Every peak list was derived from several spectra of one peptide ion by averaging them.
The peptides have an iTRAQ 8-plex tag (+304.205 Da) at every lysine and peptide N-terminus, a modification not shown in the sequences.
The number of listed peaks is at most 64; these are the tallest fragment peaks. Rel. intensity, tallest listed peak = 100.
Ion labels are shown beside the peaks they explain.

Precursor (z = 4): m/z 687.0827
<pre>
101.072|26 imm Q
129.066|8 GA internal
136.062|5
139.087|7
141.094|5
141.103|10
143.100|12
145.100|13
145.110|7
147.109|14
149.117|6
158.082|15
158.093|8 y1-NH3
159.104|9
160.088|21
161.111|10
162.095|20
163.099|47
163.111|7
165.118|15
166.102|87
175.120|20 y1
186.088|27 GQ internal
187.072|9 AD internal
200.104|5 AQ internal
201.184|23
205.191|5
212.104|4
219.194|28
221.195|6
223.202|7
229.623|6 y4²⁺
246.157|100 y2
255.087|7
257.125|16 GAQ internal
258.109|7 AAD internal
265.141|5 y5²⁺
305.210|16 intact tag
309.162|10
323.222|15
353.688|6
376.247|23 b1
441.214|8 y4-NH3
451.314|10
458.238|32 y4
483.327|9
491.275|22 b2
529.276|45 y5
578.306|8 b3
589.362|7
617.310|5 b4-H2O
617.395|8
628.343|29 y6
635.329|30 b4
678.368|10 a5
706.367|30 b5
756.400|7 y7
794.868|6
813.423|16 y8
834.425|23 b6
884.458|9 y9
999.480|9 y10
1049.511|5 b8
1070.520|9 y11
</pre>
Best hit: ADSGAQTNNGQANAAADAGQVAPDAR (99%)
Chemical formula: C102[13C]7H177N38[15N]O44 | Order not shown by the fragments: T7-N8, N9-A15, P23-D24

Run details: The sample was taken from Escherichia coli. Ion dissociation was performed by HCD.